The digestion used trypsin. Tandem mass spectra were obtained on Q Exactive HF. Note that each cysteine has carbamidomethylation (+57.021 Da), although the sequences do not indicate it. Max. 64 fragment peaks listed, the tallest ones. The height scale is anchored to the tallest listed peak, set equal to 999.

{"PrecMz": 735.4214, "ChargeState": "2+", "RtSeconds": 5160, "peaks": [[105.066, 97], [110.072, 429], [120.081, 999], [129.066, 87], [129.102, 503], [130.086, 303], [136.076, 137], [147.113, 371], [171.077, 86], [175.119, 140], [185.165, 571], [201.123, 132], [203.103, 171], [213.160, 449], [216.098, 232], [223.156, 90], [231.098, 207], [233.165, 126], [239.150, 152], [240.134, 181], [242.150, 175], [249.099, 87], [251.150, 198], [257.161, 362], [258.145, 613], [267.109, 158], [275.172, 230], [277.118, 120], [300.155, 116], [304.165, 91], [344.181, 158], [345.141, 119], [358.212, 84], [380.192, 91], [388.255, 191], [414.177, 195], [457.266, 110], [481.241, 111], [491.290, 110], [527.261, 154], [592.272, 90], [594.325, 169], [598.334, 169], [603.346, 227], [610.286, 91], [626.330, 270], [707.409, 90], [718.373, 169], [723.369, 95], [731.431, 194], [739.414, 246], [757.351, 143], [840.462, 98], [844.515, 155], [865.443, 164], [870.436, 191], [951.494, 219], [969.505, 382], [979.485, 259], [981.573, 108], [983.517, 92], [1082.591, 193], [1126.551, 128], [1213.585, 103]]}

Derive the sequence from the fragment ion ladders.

The precursor sits at m/z 735.4214 with charge 2+, so the neutral mass is 1468.828 Da.

y ions: C-terminus first, starting mass water plus a proton (19.018):
y1 147.113: +128.095 = K
y2 275.172: +128.059 = Q
y3 388.255: +113.083 = L/I
y ion 731.431: +343.176 = an unassigned stretch
y ion 844.515: +113.084 = L/I
y ion 981.573: +137.058 = H
What remains between the final y ion and the whole peptide (MH+)? 488.26 = an unassigned stretch

Stepping through the b ions from the N-terminus, beginning from a proton (1.007):
b2 213.160: +212.153 = a gap that may be L/I + V (this step gives no order)
b ion 626.330: +413.170 = an unassigned stretch
b ion 739.414: +113.084 = L/I
b ion 840.462: +101.048 = T
b ion 969.505: +129.043 = E
b ion 1082.591: +113.086 = L/I
Between the last b ion and the whole peptide (MH+ - H2O): 369.23 = an unassigned stretch

b 213.160 plus y 981.573 differs from the neutral mass plus two protons by 276.11 = a gap that may be E + F (this step gives no order)

What the steps support is (212.153 Da)(276.11 Da)HLTELLQK; they leave the rest open. Mass does not tell L from I, so L stands for either.

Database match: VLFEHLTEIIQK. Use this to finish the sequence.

VL weighs 212.152, for the gap of 212.153.
FE weighs 276.111, for the gap of 276.11.
Whole peptide: calculated 1468.829 Da, measured 1468.828.

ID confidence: 0.99
Interpreted peaks: [(147.113, "y1"), (275.172, "y2"), (388.255, "y3"), (731.431, "y6"), (844.515, "y7"), (981.573, "y8"), (491.290, "y8^2+"), (213.160, "b2"), (626.330, "b5"), (739.414, "b6"), (840.462, "b7"), (969.505, "b8"), (1082.591, "b9"), (598.334, "b10^2+"), (129.102, "y1-H2O"), (130.086, "y1-NH3"), (257.161, "y2-H2O"), (258.145, "y2-NH3"), (951.494, "b8-H2O"), (185.165, "a2"), (203.103, "int. TE-CO"), (223.156, "int. HL-CO"), (231.098, "int. TE"), (242.150, "int. IQ"), (249.099, "int. EH-H2O"), (251.150, "int. HL"), (267.109, "int. EH"), (277.118, "int. FE"), (344.181, "int. LTE"), (380.192, "int. EHL"), (414.177, "int. FEH"), (457.266, "int. LTEI"), (481.241, "int. EHLT"), (527.261, "int. LFEH"), (110.072, "H immonium"), (120.081, "F immonium")]